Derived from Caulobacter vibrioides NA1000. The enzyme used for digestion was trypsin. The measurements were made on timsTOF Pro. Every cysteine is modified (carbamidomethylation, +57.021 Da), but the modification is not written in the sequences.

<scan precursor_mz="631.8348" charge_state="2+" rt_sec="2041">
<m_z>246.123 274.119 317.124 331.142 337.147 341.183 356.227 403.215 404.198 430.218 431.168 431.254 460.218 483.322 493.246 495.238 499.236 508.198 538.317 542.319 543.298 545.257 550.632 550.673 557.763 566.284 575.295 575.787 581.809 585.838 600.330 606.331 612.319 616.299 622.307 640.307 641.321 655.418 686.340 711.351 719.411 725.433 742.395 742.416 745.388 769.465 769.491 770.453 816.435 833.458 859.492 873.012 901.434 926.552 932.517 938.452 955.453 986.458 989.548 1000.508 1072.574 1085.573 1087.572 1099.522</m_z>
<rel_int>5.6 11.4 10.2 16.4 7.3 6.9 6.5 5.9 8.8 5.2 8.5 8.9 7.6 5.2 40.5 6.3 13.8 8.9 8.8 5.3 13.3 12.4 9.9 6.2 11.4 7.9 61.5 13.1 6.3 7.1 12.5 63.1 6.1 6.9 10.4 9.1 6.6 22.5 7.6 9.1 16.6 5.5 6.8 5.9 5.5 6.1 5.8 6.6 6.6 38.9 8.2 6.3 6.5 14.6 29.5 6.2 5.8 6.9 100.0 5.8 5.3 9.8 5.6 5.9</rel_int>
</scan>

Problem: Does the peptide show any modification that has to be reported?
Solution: Yes, oxidation on M10.

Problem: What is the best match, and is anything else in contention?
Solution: LCGVNLLAQM(ox)K - 0.99

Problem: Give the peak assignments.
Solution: 493.246: y4, 606.331: y5, 719.411: y6, 833.458: y7, 932.517: y8, 989.548: y9, 575.295: y10++, 274.119: b2, 331.142: b3, 430.218: b4, 404.198: y3-H2O, 655.418: y6-CH4SO, 769.465: y7-CH4SO, 816.435: y7-NH3, 543.298: y10-CH4SO++, 640.307: b6-NH3, 1099.522: b10-NH3, 246.123: a2